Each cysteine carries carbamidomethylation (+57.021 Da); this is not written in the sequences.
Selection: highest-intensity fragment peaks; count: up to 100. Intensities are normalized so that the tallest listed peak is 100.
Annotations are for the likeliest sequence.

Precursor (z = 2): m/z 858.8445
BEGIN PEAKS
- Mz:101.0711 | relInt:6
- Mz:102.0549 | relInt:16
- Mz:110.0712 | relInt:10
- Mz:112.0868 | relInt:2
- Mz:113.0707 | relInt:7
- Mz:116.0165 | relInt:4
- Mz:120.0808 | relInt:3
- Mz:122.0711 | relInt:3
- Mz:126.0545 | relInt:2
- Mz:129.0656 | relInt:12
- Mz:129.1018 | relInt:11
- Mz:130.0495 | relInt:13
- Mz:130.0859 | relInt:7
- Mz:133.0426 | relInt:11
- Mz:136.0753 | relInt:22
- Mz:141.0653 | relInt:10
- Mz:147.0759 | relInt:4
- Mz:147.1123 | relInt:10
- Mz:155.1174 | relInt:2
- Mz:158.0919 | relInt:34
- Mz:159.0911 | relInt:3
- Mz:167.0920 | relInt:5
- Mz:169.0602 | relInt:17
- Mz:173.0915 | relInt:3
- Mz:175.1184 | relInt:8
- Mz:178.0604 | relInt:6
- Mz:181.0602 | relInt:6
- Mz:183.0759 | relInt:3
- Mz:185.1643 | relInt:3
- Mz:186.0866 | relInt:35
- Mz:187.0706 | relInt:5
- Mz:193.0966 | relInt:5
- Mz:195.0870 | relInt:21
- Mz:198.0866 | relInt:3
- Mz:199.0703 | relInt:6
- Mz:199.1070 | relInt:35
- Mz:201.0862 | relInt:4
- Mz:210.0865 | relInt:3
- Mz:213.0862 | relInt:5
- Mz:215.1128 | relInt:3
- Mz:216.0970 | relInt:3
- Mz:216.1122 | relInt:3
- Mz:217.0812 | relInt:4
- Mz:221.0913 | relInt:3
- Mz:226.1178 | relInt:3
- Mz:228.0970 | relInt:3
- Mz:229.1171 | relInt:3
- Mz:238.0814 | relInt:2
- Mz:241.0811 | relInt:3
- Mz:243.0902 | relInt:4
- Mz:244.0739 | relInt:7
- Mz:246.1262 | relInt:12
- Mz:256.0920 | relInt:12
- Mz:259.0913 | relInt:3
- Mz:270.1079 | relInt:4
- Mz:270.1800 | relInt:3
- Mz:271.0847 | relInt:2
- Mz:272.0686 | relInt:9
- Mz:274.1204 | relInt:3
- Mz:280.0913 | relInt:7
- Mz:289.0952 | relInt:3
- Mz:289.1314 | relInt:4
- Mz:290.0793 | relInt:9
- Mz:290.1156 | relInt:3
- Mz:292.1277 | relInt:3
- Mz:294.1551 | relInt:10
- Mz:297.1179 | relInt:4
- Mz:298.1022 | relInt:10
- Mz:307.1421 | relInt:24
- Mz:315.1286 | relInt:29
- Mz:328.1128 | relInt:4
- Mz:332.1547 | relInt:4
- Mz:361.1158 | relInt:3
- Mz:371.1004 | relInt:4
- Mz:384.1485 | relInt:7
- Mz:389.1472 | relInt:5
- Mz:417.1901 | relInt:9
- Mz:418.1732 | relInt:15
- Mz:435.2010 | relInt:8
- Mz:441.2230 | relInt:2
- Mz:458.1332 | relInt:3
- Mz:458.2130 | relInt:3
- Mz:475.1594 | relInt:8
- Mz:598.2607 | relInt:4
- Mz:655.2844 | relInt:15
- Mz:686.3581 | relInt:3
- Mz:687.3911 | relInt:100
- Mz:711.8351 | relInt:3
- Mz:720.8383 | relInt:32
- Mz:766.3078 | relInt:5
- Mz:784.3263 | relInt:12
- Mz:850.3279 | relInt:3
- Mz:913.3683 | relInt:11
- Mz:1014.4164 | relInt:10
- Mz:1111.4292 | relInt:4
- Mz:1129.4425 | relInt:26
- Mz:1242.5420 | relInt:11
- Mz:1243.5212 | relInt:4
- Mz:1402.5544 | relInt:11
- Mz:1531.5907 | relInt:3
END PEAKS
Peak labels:
y1: 147.1123
y2: 307.1421
y3: 435.2010
y4: 598.2607
y5: 655.2844
y6: 784.3263
y7: 913.3683
y8: 1014.4164
y9: 1129.4425
y11: 1402.5544
y12: 1531.5907
y12^2: 766.3078
b2: 186.0866
b3: 315.1286
b4: 475.1594
y1-H2O: 129.1018
y1-NH3: 130.0859
y2-H2O: 289.1314
y2-NH3: 290.1156
y3-H2O: 417.1901
y3-NH3: 418.1732
y9-H2O: 1111.4292
b2-NH3: 169.0602
b3-H2O: 297.1179
b3-NH3: 298.1022
b4-NH3: 458.1332
a2: 158.0919
precursor-NH3^2: 850.3279
int. AEC: 361.1158
int. CID: 389.1472
imm Q: 101.0711
imm E: 102.0549
imm C(cam): 133.0426
imm Y: 136.0753
Sequences that fit:
  NAECIDTEEGYQCK, probability 0.99
Modified residues: only the fixed ones | Chemical formula: C68H105N19O29S2 | Explained intensity: 44% | Bond coverage: 12 of 13 | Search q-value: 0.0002 | Source protein: EGF-like domain containing protein (Bma-mup-4, A0A4E9F8X6) | Position in protein: 1227-1240 | Measured neutral mass: 1715.674 Da | Residues whose order the peaks leave open: N1-A2

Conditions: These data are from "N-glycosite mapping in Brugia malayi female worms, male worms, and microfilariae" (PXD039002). Species sampled: Brugia malayi. The study maps N-linked glycosylation sites across the proteome of the filarial parasite Brugia malayi at three host stages: adult female worms, adult male worms and microfilariae. Tryptic peptides were deglycosylated with PNGase F in 18O water, either without enrichment (total) or after Fbs1-GYR enrichment of N-glycopeptides. Each stage sample was a pooled lysate analysed in technical triplicate. Conditions of this sample: material: microfilariae; time: microfilariae; treatment: PNGase F deglycosylation in 18O water; extract: total tryptic peptides (no enrichment). The enzyme used for digestion was trypsin. Tandem mass spectra were obtained on Q Exactive by means of HCD fragmentation.